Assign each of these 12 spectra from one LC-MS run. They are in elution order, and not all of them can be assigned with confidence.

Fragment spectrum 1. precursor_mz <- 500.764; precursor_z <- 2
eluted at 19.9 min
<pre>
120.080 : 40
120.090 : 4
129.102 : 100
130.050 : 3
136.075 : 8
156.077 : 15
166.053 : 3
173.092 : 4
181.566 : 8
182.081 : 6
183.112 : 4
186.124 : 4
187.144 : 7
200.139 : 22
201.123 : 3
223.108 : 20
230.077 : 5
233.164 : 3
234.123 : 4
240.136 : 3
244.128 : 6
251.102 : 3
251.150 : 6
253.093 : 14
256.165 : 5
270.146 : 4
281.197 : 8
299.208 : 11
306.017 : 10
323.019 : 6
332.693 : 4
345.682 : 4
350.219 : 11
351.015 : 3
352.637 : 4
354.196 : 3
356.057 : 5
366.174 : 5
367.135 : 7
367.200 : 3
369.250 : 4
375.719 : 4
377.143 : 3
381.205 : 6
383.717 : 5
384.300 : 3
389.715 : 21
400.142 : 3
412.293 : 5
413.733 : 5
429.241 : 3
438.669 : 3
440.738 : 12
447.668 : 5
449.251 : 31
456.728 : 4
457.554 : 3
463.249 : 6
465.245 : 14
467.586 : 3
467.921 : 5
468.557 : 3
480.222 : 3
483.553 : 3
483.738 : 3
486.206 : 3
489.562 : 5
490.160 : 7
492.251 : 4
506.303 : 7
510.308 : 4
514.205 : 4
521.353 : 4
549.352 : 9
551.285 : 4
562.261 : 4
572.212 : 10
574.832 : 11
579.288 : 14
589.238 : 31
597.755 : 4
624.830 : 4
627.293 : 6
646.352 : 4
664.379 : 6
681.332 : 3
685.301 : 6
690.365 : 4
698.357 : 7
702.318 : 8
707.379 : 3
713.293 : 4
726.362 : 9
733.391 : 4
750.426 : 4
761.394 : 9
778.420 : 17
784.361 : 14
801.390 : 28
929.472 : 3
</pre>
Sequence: AKVIHDNFG
Conf.: confident
Other possibilities: none close
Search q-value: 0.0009
Protein's organism: Homo sapiens
Fragment matches: imm. F (120.08) | b2-NH3 (183.11) | b2 (200.14) | y2 (223.11) | b3-H2O (281.20) | b3 (299.21) | b6(2+) (332.69) | internal VIH (350.22) | internal HDN (367.14) | internal DNF (377.14) | b7-NH3(2+) (381.21) | a4 (384.30) | b7(2+) (389.72) | b4 (412.29) | y8-NH3(2+) (456.73) | b8(2+) (463.25) | y8(2+) (465.25) | internal IHDN (480.22) | precursor-NH3(2+) (492.25) | internal HDNF (514.21) | a5 (521.35) | b5 (549.35) | y5-NH3 (572.21) | y5 (589.24) | b6 (664.38) | y6-NH3 (685.30) | y6 (702.32) | a7 (750.43) | b7-NH3 (761.39) | b7 (778.42) | y7-NH3 (784.36) | y7 (801.39)

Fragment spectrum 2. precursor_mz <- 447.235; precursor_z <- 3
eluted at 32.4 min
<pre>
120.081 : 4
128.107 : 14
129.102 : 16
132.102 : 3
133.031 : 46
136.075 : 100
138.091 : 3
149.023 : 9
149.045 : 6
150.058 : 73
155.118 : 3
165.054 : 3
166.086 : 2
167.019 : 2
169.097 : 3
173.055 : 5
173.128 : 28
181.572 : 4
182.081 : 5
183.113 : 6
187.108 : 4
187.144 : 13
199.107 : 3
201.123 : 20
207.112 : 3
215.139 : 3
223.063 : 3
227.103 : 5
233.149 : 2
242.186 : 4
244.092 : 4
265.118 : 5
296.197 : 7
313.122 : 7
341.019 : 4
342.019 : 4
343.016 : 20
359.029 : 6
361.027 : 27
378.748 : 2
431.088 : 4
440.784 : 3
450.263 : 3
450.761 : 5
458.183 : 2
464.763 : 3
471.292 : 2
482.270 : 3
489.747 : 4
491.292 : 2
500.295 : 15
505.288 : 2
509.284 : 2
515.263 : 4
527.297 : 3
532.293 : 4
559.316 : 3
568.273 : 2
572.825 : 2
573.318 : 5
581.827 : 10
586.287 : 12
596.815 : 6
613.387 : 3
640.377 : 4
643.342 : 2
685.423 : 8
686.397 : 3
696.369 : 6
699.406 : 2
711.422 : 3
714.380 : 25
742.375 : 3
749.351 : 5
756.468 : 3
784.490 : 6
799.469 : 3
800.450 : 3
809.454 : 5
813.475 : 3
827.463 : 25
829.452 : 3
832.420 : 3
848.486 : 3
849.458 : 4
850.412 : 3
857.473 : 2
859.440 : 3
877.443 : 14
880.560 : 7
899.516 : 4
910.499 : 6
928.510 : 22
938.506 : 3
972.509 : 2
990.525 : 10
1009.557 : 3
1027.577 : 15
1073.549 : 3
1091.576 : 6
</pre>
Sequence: VTIKKDVDGAYM
Conf.: confident
Other possibilities: none close
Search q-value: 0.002
Protein's organism: Homo sapiens
Fragment matches: imm. Y (136.08) | y1 (150.06) | a2 (173.13) | b2-H2O (183.11) | b2 (201.12) | internal DGA (244.09) | b3-H2O (296.20) | y2 (313.12) | b8(2+) (450.26) | internal KKDV (471.29) | b10-H2O(2+) (505.29) | b6 (685.42) | b7 (784.49) | b8 (899.52) | b10-H2O (1009.56) | b10 (1027.58)

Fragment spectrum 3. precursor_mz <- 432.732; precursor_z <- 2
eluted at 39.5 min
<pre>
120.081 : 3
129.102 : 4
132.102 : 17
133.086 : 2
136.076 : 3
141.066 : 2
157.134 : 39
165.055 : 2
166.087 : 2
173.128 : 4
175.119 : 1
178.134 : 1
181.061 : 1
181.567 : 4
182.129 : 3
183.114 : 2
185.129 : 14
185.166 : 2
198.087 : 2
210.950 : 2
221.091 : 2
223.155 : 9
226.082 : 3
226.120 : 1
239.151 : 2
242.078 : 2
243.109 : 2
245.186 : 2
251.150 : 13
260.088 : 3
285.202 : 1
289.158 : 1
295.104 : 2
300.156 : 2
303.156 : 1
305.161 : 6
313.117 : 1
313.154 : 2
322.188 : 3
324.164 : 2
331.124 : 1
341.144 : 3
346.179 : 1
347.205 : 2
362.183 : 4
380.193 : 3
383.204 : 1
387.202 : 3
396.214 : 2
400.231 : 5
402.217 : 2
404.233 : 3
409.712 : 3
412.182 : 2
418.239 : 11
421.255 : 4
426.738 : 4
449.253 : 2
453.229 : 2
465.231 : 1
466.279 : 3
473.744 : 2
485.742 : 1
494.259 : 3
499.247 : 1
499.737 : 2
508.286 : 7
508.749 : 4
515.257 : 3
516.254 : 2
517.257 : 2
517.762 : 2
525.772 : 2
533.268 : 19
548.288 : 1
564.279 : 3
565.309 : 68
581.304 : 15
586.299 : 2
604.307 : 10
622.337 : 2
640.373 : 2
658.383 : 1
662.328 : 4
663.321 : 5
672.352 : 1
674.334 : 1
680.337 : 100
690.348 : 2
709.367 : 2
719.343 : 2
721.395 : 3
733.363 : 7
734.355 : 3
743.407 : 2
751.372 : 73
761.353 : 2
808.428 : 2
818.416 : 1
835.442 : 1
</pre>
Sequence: LADGSVRF
Conf.: confident
Other possibilities: none close
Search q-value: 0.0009
Protein's organism: Homo sapiens
Fragment matches: imm. F (120.08) | a2 (157.13) | y1 (166.09) | b2 (185.13) | internal DGS-H2O (242.08) | internal DGS (260.09) | b3 (300.16) | y2-NH3 (305.16) | y2 (322.19) | internal ADGS (331.12) | internal GSVR (400.23) | y3-NH3 (404.23) | y3 (421.26) | y4 (508.29) | y5-NH3 (548.29) | y5 (565.31) | y6-H2O (662.33) | y6 (680.34) | y7-H2O (733.36) | y7 (751.37)

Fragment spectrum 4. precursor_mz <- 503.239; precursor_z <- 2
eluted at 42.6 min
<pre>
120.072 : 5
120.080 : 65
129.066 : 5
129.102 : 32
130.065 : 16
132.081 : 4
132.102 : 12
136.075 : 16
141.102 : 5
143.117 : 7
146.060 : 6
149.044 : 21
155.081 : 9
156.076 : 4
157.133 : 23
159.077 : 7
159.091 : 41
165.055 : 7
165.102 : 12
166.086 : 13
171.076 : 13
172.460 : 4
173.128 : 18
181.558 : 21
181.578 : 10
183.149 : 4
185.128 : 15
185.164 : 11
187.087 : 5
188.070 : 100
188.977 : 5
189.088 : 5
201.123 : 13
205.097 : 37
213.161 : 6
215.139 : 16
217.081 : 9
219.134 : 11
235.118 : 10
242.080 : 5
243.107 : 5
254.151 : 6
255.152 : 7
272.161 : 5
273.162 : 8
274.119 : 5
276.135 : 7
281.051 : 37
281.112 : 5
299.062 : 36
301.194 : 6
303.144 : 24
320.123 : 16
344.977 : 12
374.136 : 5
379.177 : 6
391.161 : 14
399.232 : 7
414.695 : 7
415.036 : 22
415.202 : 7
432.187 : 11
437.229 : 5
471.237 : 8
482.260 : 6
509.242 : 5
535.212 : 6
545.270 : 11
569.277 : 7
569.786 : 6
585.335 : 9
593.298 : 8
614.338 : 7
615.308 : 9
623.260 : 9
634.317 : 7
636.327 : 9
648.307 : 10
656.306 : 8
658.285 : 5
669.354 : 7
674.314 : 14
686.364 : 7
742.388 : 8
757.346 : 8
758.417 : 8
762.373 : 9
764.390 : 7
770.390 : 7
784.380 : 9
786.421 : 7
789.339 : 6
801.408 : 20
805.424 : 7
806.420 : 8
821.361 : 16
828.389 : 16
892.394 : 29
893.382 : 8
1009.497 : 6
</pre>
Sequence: IAM[Oxidation]EIEHF
Conf.: confident
Other possibilities: none close
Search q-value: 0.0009
Protein's organism: Homo sapiens
Fragment matches: imm. F (120.08) | a2 (157.13) | y1 (166.09) | b2 (185.13) | y2 (303.14) | y3 (432.19) | precursor-CH4SO(2+) (471.24) | y4 (545.27) | y5-H2O (656.31) | y5 (674.31) | y6-CH4SO (757.35) | y7-CH4SO (828.39)

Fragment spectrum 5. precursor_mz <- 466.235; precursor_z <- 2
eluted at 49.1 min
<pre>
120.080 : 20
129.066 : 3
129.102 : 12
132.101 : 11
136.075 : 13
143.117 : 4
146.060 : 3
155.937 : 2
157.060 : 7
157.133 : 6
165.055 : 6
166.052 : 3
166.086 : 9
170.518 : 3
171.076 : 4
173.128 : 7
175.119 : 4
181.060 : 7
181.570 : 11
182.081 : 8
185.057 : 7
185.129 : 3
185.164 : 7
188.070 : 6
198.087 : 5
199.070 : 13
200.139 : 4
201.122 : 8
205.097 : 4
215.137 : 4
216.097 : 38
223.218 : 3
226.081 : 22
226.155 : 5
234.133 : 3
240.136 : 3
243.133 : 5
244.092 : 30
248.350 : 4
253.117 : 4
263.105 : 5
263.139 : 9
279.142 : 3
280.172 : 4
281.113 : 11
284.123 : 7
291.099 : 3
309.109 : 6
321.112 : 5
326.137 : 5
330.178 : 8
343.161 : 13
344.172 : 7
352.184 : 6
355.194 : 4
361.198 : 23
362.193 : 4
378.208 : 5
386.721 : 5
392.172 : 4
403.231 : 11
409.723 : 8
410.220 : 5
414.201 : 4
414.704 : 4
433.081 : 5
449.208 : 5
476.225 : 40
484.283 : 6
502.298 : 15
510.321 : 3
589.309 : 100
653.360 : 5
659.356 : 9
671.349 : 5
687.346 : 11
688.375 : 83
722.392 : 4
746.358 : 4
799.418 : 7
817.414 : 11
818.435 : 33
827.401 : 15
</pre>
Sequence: NEVLDRW
Conf.: confident
Other possibilities: none close
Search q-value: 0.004
Protein's organism: Homo sapiens
Fragment matches: y1 (205.10) | a2 (216.10) | b2-H2O (226.08) | b2 (244.09) | b3-NH3 (326.14) | b3 (343.16) | y2-NH3 (344.17) | y2 (361.20) | y3 (476.23) | internal VLDR (484.28) | y4 (589.31) | y5-NH3 (671.35) | y5 (688.38) | y6 (817.41)

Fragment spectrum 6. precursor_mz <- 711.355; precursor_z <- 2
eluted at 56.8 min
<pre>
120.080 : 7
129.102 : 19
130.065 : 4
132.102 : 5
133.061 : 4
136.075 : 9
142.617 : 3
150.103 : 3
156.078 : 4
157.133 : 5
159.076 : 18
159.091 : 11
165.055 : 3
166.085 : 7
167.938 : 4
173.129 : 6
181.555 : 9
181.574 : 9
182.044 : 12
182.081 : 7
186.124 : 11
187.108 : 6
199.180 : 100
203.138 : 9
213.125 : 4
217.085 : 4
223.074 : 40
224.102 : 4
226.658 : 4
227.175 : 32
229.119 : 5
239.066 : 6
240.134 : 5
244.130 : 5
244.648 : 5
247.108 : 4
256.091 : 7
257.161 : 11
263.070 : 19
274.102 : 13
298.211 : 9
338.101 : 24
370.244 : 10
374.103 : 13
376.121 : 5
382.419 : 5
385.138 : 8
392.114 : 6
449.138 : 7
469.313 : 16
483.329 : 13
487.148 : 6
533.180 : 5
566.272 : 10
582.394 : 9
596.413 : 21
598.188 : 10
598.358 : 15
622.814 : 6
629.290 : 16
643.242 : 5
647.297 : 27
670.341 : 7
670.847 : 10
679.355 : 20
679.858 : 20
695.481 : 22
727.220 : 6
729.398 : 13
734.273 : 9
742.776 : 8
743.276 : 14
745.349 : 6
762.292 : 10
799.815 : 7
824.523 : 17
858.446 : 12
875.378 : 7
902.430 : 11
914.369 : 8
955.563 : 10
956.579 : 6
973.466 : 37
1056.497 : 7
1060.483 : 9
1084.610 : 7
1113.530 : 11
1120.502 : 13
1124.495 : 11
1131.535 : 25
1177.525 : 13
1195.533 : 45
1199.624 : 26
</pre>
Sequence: LIAGKIVEMEDM[Oxidation]G
Conf.: confident
Other possibilities: none close
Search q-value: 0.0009
Protein's organism: Homo sapiens
Fragment matches: y2-CH4SO (159.08) | a2 (199.18) | y2 (223.07) | b2 (227.18) | internal AGK (257.16) | y3-CH4SO (274.10) | b3 (298.21) | y3 (338.10) | internal IAGK (370.24) | internal EDM[Oxidation]-H2O (374.10) | internal EDM[Oxidation] (392.11) | y4-H2O (449.14) | b5 (483.33) | b6 (596.41) | y5 (598.19) | precursor-CH4SO(2+) (679.36) | precursor-CH4SO(2+) M+1 (679.86) | b7 (695.48) | y6 (727.22) | y7-CH4SO (762.29) | b8 (824.52) | y8-CH4SO (875.38) | b9 (955.56) | b10 (1084.61) | y10 (1124.50) | y11-CH4SO (1131.54) | y11-H2O (1177.53) | y11 (1195.53) | b11 (1199.62)

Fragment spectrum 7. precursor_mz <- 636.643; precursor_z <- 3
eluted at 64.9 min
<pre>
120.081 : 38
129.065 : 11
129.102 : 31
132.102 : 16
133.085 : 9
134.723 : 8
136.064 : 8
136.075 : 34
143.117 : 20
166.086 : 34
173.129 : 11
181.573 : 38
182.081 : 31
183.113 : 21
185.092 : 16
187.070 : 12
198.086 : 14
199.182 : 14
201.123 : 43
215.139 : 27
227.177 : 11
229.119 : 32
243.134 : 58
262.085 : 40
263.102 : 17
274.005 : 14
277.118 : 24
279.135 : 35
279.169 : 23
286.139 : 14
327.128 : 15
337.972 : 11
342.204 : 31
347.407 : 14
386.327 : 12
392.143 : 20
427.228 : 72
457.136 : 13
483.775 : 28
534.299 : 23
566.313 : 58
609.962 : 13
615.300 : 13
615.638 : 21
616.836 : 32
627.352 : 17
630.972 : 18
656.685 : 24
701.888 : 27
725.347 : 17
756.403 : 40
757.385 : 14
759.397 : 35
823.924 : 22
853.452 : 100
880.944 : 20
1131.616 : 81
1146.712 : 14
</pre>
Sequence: M[Oxidation]NEDGLTPEQRVDKIF
Conf.: confident
Other possibilities: none close
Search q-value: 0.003
Protein's organism: Homo sapiens
Fragment matches: imm. F (120.08) | y1 (166.09) | b2-CH4SO (198.09) | b2 (262.09) | y2 (279.17) | internal DGL (286.14) | b3-CH4SO (327.13) | y9(2+) (566.31) | y10(2+) (616.84) | precursor-NH3(3+) (630.97) | y12(2+) (701.89) | y13(2+) (759.40) | y14(2+) (823.92) | y15(2+) (880.94) | y9 (1131.62)

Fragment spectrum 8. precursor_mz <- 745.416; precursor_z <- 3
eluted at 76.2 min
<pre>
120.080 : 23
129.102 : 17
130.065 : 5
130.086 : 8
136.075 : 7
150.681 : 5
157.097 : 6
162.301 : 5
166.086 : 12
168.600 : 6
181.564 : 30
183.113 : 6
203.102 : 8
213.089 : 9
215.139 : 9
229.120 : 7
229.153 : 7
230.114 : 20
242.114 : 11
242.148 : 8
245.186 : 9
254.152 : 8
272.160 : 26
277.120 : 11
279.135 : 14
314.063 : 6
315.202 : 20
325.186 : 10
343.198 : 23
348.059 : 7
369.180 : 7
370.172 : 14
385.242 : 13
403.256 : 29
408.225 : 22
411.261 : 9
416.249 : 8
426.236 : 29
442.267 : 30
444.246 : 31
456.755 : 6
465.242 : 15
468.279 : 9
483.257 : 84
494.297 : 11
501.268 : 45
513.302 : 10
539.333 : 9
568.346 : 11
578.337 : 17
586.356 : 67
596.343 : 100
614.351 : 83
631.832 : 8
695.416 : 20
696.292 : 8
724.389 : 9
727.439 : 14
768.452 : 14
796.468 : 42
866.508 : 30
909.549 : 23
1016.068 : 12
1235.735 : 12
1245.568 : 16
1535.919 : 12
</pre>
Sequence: TTGAGNPVGDKLNVITVGPRGPL selected as M+1
Conf.: fairly confident
Other possibilities: none close
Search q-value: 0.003
Protein's organism: Homo sapiens
Fragment matches: b2 (203.10) | y2 (229.15) | internal TGA (230.11) | b3-H2O (242.11) | internal PVG (254.15) | b5-H2O (370.17) | y5 (539.33) | y6 (596.34) | y7 (695.42) | y15(2+) (768.45) | y8 (796.47) | y17(2+) (866.51) | y9 (909.55) | y21(2+) (1016.07) | y12 (1235.74) | y15 (1535.92)

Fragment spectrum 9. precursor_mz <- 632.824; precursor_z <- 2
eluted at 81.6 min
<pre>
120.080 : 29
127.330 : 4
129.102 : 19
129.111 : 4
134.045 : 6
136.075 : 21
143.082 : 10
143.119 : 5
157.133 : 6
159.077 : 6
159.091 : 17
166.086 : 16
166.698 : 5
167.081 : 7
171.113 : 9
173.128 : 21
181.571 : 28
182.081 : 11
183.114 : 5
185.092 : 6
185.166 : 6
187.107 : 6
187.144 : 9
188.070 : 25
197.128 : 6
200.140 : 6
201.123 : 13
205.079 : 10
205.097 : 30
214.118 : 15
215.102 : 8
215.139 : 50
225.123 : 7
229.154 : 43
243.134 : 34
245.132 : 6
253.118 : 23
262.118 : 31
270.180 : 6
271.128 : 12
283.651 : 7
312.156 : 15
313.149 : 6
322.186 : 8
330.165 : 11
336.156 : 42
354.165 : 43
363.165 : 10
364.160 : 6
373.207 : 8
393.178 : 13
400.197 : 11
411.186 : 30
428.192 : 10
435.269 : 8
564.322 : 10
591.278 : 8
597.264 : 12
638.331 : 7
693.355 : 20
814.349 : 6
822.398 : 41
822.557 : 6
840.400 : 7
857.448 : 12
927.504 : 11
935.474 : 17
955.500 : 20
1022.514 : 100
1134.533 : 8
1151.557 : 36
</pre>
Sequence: IESLEEEIRF
Conf.: confident
Other possibilities: none close
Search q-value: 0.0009
Protein's organism: Homo sapiens
Fragment matches: imm. F (120.08) | y1 (166.09) | a2 (215.14) | b2-H2O (225.12) | b2 (243.13) | b3-H2O (312.16) | y2 (322.19) | b3 (330.17) | y3 (435.27) | y5 (693.36) | y6 (822.40) | y7 (935.47) | y8 (1022.51) | y9-NH3 (1134.53) | y9 (1151.56)

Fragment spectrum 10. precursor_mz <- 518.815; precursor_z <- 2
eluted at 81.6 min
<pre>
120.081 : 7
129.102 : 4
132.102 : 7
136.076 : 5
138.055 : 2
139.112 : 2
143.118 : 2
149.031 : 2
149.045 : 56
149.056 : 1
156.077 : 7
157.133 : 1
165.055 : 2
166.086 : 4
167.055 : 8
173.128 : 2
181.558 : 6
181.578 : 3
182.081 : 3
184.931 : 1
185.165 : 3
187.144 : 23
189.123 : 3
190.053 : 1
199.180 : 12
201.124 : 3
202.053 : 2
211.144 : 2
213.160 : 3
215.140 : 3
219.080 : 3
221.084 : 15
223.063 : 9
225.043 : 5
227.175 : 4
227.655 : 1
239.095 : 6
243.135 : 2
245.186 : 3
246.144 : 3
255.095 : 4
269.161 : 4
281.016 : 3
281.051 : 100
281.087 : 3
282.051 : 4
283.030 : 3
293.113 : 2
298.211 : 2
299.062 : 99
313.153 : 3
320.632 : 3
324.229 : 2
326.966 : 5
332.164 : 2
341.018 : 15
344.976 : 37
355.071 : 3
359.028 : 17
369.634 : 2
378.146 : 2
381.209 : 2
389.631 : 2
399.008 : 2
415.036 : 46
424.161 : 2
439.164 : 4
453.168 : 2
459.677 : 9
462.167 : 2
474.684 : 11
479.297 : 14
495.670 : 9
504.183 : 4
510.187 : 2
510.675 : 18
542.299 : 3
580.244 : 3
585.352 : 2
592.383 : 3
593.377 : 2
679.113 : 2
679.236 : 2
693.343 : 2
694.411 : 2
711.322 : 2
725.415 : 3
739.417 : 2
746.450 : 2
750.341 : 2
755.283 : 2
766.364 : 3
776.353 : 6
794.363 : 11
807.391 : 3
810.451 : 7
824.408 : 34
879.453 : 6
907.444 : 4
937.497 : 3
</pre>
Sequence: ILAM[Oxidation]IPILH
Conf.: leaning
Other possibilities: none close
Fragment matches: y1 (156.08) | a2 (199.18) | b2 (227.18) | y2 (269.16) | b3 (298.21) | y4 (479.30) | y5 (592.38) | y6 (739.42) | y7-CH4SO (746.45) | y7 (810.45)

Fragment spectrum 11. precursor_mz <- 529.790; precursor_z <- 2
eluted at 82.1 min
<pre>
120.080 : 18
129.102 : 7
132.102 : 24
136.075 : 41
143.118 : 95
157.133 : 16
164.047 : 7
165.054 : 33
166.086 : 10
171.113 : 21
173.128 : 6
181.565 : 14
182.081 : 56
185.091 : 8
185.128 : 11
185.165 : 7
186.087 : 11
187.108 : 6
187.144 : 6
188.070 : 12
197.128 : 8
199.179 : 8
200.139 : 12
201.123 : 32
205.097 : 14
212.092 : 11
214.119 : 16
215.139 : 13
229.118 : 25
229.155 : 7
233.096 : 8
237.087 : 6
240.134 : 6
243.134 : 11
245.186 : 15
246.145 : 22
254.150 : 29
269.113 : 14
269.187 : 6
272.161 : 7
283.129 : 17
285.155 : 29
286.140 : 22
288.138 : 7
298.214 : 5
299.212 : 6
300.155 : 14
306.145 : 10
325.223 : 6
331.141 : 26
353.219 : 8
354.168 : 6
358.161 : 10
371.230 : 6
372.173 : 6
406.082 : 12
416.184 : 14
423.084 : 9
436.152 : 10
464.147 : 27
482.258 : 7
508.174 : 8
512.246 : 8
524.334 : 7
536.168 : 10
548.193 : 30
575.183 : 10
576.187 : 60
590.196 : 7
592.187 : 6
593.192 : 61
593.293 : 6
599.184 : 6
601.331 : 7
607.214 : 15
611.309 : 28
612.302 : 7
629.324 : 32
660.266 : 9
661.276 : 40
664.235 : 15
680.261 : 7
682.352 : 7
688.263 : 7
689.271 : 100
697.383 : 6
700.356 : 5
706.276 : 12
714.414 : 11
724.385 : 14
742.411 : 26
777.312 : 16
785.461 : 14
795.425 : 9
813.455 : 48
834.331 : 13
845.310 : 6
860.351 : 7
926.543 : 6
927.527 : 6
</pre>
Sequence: LGTVEELANL
Conf.: confident
Other possibilities: none close
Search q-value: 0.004
Protein's organism: Homo sapiens
Fragment matches: y1 (132.10) | a2 (143.12) | b2 (171.11) | y2-NH3 (229.12) | y2 (246.15) | b3-H2O (254.15) | b3 (272.16) | y3-NH3 (300.16) | b4-H2O (353.22) | internal VEE (358.16) | b4 (371.23) | b5-H2O (482.26) | b6-H2O (611.31) | b6 (629.32) | b7-H2O (724.39) | b7 (742.41) | b8-H2O (795.43)

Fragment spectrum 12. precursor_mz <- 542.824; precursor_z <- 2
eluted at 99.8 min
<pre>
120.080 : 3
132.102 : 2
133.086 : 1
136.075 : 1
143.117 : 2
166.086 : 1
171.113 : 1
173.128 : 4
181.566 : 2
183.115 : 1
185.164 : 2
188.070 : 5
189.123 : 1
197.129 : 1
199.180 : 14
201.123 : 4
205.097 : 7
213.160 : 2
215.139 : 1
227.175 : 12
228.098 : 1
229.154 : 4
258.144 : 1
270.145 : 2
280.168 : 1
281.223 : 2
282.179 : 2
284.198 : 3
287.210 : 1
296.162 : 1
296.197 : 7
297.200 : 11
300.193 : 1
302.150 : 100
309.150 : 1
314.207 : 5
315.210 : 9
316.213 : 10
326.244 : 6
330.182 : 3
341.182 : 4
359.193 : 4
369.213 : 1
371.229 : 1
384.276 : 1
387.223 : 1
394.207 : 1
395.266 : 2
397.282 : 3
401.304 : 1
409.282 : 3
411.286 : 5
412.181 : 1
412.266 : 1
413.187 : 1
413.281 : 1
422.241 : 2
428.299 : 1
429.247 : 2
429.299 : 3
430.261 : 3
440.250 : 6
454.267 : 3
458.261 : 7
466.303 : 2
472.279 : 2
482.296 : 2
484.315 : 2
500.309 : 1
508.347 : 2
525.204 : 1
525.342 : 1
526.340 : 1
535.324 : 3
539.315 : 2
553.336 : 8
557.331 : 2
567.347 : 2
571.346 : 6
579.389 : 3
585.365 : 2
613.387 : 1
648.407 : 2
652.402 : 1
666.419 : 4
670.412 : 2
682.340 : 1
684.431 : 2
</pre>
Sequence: ILVASSLVPW
Conf.: confident
Other possibilities: none close
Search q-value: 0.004
Protein's organism: Homo sapiens
Fragment matches: internal VA-CO (143.12) | internal VA (171.11) | internal SL-CO (173.13) | internal LV-CO (185.16) | internal VP (197.13) | a2 (199.18) | internal SL (201.12) | y1 (205.10) | internal LV (213.16) | b2 (227.18) | internal VAS (258.14) | internal SLV-H2O (282.18) | internal LVA (284.20) | internal SLV (300.19) | y2 (302.15) | b3 (326.24) | internal ASSL (359.19) | internal LVAS (371.23) | internal SSLV (387.22) | b4 (397.28) | b5-H2O (466.30) | b5 (484.32) | b6-H2O (553.34) | b6 (571.35) | b7-H2O (666.42) | b7 (684.43)

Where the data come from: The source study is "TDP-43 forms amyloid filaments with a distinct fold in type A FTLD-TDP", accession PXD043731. The sample was prepared from Homo sapiens. Sarkosyl-insoluble, pronase-treated TDP-43 filaments dissolved in HFIP, reduced, alkylated, chymotrypsin-digested, STAGE-tip fractionated; nanoLC C18 (HSS T3) on Orbitrap Eclipse, DDA HCD MS2. The protease here was chymotrypsin. Mass spectrometer Orbitrap Eclipse, fragmentation HCD.